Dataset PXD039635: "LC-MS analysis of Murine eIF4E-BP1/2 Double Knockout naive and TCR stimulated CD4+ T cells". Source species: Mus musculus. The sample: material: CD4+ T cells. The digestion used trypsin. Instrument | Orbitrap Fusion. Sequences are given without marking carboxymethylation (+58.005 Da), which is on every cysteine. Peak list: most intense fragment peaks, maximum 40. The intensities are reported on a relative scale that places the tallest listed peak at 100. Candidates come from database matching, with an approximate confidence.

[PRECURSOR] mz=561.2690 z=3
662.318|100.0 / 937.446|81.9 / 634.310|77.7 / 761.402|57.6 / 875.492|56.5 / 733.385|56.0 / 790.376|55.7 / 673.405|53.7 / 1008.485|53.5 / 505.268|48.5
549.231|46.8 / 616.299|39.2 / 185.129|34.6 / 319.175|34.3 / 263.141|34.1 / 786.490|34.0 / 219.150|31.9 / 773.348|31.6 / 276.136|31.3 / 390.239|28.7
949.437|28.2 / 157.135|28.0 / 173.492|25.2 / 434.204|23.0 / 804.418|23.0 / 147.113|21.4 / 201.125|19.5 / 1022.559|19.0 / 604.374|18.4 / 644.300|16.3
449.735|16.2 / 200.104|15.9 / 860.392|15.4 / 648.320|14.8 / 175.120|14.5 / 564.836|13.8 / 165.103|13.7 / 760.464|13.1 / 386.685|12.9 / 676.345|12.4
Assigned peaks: 175.120 y1 +R; 185.129 b2 +AI; 648.320 b5 +WNY; 761.402 b6 +I; 449.735 b7²⁺ +H; 157.135 a2
Putative peptide: AIWNYIHCMFGIR (90%)
Modified residues: only the fixed ones
Molecular formula: C78H112N20O18S2
Theoretical neutral mass: 1680.7905 Da
Backbone bonds with an ion: 5 of 12
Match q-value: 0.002
Source protein: Sestrin-1 (Sesn1, P58006)
Residues whose order the peaks leave open: A1-I2, W3-Y5, C8-I12